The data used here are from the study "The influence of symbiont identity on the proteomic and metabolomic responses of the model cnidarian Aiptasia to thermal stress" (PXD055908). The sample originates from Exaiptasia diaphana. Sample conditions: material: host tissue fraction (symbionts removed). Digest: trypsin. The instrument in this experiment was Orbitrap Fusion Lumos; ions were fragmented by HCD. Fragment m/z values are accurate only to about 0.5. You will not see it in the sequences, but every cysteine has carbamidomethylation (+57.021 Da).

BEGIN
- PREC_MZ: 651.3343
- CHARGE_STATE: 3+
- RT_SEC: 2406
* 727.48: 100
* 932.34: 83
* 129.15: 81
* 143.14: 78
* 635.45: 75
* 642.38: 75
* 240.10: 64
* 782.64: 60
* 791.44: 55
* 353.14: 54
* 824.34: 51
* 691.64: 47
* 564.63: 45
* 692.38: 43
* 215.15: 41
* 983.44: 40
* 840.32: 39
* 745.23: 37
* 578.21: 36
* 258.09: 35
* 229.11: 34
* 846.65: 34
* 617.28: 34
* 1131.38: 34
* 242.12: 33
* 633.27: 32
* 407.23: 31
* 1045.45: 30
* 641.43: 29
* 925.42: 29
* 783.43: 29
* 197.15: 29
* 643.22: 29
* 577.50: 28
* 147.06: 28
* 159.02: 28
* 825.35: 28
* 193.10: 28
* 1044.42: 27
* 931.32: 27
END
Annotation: 147.06 (y1 +K), 840.32 (y7), 578.21 (y10++ +SQV), 635.45 (y11++ +D), 691.64 (y12++ +L), 727.48 (y13++ +A), 791.44 (y14++ +Q), 129.15 (y1-H2O), 353.14 (b3-H2O), 215.15 (a2)
Interpretation: ELQQALDSQVAEHAERK
Estimated confidence: confident, 99%
Modified residues: none | Molecular formula: C81H134N26O30 | Mass error: +2.6 ppm | Explained intensity: 32% | Cleavages seen: 7 of 16 | From protein: Uncharacterized protein (A0A913WWE5) | Residues: 2274-2290 | Precursor neutral mass: 1950.981 Da